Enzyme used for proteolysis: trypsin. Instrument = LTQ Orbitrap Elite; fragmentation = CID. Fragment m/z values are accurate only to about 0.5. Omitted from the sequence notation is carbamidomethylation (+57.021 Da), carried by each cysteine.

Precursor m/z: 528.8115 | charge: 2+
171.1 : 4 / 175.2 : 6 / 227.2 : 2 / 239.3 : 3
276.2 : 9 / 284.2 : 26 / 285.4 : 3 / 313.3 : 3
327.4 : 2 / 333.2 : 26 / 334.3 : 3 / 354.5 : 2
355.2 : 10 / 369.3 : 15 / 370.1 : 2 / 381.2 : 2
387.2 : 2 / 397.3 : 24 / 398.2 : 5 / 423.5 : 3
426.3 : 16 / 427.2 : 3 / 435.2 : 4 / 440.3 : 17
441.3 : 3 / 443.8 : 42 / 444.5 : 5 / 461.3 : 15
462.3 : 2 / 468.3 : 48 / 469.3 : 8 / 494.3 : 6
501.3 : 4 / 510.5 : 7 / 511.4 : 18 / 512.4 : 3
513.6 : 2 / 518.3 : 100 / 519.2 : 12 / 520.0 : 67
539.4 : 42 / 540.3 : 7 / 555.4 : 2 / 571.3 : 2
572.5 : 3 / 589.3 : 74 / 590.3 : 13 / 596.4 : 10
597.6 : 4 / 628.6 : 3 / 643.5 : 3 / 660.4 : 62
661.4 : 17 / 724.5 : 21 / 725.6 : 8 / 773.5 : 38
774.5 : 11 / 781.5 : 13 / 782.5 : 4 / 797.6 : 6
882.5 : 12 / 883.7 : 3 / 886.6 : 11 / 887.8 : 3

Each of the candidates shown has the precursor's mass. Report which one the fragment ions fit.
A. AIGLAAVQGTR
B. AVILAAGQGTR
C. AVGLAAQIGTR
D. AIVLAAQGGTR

B
Matches (b and y ions) = 10 for A, 20 for B, 9 for C and 15 for D.

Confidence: secure, 99%
Fragment assignments: 171.1 [b2], 175.2 [y1], 276.2 [y2], 284.2 [b3], 333.2 [y3], 369.3 [a4], 387.2 [y8^2+], 397.3 [b4], 398.2 [b4 13C], 440.3 [a5], 443.8 [y9^2+], 461.3 [y4], 462.3 [y4 13C], 468.3 [b5], 469.3 [b5 13C], 501.3 [y5-NH3], 511.4 [a6], 518.3 [y5], 519.2 [y5 13C], 520.0 [prec-H2O^2+], 539.4 [b6], 540.3 [b6 13C], 571.3 [y6-H2O], 589.3 [y6], 590.3 [y6 13C], 596.4 [b7], 597.6 [b7 13C], 660.4 [y7], 661.4 [y7 13C], 724.5 [b8], 725.6 [b8 13C], 773.5 [y8], 774.5 [y8 13C], 781.5 [b9], 782.5 [b9 13C], 882.5 [b10], 883.7 [b10 13C], 886.6 [y9]